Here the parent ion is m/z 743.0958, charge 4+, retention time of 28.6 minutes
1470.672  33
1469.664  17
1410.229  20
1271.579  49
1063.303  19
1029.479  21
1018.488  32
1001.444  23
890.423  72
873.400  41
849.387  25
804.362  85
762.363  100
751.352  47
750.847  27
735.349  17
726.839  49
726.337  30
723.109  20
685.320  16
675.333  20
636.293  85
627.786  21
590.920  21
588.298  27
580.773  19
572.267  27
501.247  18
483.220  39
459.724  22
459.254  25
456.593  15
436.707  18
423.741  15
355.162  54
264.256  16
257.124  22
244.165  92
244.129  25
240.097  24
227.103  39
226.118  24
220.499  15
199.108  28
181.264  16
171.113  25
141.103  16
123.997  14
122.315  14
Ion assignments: {"y2+ +PK": 244.165, "y4+ +SQ": 459.254, "y6+ +SE": 675.333, "y7+ +S": 762.363, "y8+ +Q": 890.423, "y9+ +Q": 1018.488, "y13++": 750.847, "b2+ +(cam)-AP": 226.118, "b5+ +QPH": 588.298, "b7+ +TD": 804.362, "b9+ +PQ": 1029.479, "b10++ +N": 572.267, "b11+ +Q": 1271.579, "b11++": 636.293, "b13+ +PT": 1469.664, "b13++": 735.349, "y8-NH3+": 873.400, "y8-H2O++": 436.707, "y9-NH3+": 1001.444, "b11-NH3++": 627.786, "b13-H2O++": 726.337, "b13-NH3++": 726.839, "int(PT-CO)": 171.113, "int(PT)": 199.108, "int(PE)": 227.103, "int(QQ)": 257.124, "int(PEQ)": 355.162, "int(PEQQ)": 483.220, "y13++ isotope": 751.352}
Leading candidate: (cam)-APQPHTDPQNQPTPEQQQQSSESQPK
How sure: weak
Next best: APQPH(cam)TDPQNQPTPEQQQQSSESQPK [very weak]
Localization is not certain.
Measured neutral mass: 2968.354 Da

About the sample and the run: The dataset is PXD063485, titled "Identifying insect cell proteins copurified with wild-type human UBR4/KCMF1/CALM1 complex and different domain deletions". The material is from Trichoplusia ni. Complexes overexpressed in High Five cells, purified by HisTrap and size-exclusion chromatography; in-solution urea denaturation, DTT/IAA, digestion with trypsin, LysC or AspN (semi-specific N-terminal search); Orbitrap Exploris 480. Sample details: strain: High Five cells; material: purified recombinant human UBR4/KCMF1/CALM1 complex with copurified insect proteins; extract: HisTrap affinity and size-exclusion purification. Proteins were cut into peptides with trypsin. Instrument: Orbitrap Exploris 480, HCD.